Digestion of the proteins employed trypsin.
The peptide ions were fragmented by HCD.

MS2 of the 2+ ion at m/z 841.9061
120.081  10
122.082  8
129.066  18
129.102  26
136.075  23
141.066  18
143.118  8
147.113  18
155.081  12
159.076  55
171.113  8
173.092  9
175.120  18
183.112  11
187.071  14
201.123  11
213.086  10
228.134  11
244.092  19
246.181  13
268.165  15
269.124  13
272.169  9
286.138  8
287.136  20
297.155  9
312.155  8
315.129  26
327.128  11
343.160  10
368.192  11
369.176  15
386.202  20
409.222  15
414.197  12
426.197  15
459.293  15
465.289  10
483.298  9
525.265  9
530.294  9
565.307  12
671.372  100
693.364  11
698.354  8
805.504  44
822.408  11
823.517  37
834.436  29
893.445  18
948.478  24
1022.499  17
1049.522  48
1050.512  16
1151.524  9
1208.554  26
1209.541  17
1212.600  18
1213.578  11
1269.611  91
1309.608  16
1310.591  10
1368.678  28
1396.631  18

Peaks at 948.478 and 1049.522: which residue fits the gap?
The residue mass of threonine (T) is 101.048, which matches the gap of 101.044.

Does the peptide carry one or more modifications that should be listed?
Yes, it is modified: deamidation on N3.

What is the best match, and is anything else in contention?
1. GAN(+0.98)AVGYTNYPDNVVK, probability 98%

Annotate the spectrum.
ion	m/z
b2+	129.066
y1-H2O+	129.102
immonium Y	136.075
internal-AV-CO	143.118
y1+	147.113
internal-AN(+0.98)-CO	159.076
internal-AV	171.113
internal-AN(+0.98)	187.071
internal-PD	213.086
internal-AVG	228.134
b3+	244.092
y2+	246.181
internal-N(+0.98)AV	286.138
a4+	287.136
b4+	315.129
internal-PDN	327.128
internal-N(+0.98)AVG	343.160
a5+	386.202
b5+	414.197
internal-PDNV	426.197
y4+	459.293
y9++	525.265
y6+	671.372
y7+	834.436
y8+	948.478
y9+	1049.522
y11+	1269.611
y12+	1368.678

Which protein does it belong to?
Pyruvate carboxylase (PANT1444_LOCUS3709, A0A7S0HFK9, Phaeocystis antarctica), residues 667 to 682; number of other genes with the same peptide: 1.

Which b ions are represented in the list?
b2, b3, b4 and b5.

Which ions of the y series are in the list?
y1, y2, y4, y6, y7, y8, y9, y11 and y12.

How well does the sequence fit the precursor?
The calculated m/z is 841.9047, so the error is +1.7 ppm.